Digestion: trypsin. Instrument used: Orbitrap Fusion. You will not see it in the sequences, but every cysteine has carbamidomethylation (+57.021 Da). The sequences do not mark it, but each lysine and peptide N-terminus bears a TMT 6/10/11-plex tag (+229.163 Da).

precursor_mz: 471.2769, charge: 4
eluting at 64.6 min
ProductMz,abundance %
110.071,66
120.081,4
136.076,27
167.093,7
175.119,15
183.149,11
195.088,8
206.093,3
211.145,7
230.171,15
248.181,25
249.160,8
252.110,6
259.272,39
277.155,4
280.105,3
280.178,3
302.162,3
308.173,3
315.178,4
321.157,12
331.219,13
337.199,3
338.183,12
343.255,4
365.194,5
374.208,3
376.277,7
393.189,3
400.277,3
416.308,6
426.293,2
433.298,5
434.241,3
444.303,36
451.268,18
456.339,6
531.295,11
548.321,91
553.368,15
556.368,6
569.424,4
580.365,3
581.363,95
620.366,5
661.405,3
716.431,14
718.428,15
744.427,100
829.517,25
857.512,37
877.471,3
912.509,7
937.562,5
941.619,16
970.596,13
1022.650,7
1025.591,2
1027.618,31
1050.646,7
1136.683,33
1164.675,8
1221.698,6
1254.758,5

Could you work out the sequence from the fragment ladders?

The 4+ precursor at m/z 471.2769 corresponds to a neutral mass of 1881.078 Da.

Series: y; read from: C-terminus; start: water plus a proton (19.018):
y1 175.119: +156.101 = R
y2 338.183: +163.064 = Y
y3 451.268: +113.085 = L/I
y4 548.321: +97.053 = P
y5 661.405: +113.084 = L/I
y6 718.428: +57.023 = G
y8 912.509: +194.081 = possibly G + H
y9 1025.591: +113.082 = L/I
MH+ - last y ion: 856.49 = residues left unassigned

Series: b; read from: N-terminus; start: a proton (1.007):
b1 331.219: +330.212 = T with the terminal +229.16
b2 444.303: +113.084 = L/I
b3 581.363: +137.060 = H
b4 744.427: +163.064 = Y
b5 857.512: +113.085 = L/I
b6 970.596: +113.084 = L/I
b7 1027.618: +57.022 = G
b8 1164.675: +137.057 = H
b9 1221.698: +57.023 = G

Peptide match TLHYIIGHGIPLYR; calc. mass 1881.083 Da. Note that the steps do not separate L from I.

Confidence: 99%
Matched peaks: 110.071 (imm H); 136.076 (imm Y); 167.093 (GH-CO internal); 175.119 (y1+); 183.149 (IP-CO internal); 195.088 (GH internal); 211.145 (IP internal); 230.171 (intact tag); 249.160 (YI-CO internal); 252.110 (GHG internal); 277.155 (YI internal); 308.173 (IGH internal); 321.157 (y2-NH3+); 331.219 (b1+); 338.183 (y2+); 365.194 (IGHG internal); 374.208 (PLY internal); 416.308 (a2+); 426.293 (b2-H2O+); 434.241 (y3-NH3+); 444.303 (b2+); 451.268 (y3+); 531.295 (y4-NH3+); 548.321 (y4+); 553.368 (a3+); 581.363 (b3+); 661.405 (y5+); 716.431 (a4+); 718.428 (y6+); 744.427 (b4+); 829.517 (a5+); 857.512 (b5+); 912.509 (y8+); 970.596 (b6+); 1025.591 (y9+); 1027.618 (b7+); 1136.683 (a8+); 1164.675 (b8+); 1221.698 (b9+)